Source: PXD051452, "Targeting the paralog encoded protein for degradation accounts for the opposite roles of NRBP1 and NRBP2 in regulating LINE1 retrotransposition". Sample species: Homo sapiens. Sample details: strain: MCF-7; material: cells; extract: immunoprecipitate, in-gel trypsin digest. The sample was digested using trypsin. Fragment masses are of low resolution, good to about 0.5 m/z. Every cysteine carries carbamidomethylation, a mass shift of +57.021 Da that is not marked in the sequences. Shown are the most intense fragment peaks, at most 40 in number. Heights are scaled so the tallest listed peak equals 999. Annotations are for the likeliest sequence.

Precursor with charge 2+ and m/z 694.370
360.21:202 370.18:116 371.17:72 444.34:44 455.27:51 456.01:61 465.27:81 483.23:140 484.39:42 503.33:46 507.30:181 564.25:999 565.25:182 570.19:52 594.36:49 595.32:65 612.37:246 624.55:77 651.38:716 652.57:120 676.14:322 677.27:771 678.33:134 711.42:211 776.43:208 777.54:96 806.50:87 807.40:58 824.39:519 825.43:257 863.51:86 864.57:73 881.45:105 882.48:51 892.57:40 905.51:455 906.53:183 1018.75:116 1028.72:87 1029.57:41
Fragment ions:
360.21 → y3
507.30 → y4
564.25 → y5
677.27 → y6
776.43 → y7
905.51 → y8
1018.75 → y9
370.18 → b4
483.23 → b5
612.37 → b6
711.42 → b7
824.39 → b8
881.45 → b9
444.34 → y8-H2O²⁺
465.27 → b5-H2O
594.36 → b6-H2O
806.50 → b8-H2O
863.51 → b9-H2O
455.27 → a5
484.39 → b5 iso1
565.25 → y5 iso1
678.33 → y6 iso1
777.54 → y7 iso1
825.43 → b8 iso1
882.48 → b9 iso1
906.53 → y8 iso1
Sequences that fit:
  [+42.0106]-VGGNIEVLGFNAR (85%)
Mods: acetylation on the N-terminus
Elemental formula: C61H98N18O19
Theoretical neutral mass: 1386.7256 Da
Bonds covered: 7 of 12
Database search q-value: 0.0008
Neutral mass: 1386.725 Da
Order taken from the database: V1-N4, N11-R13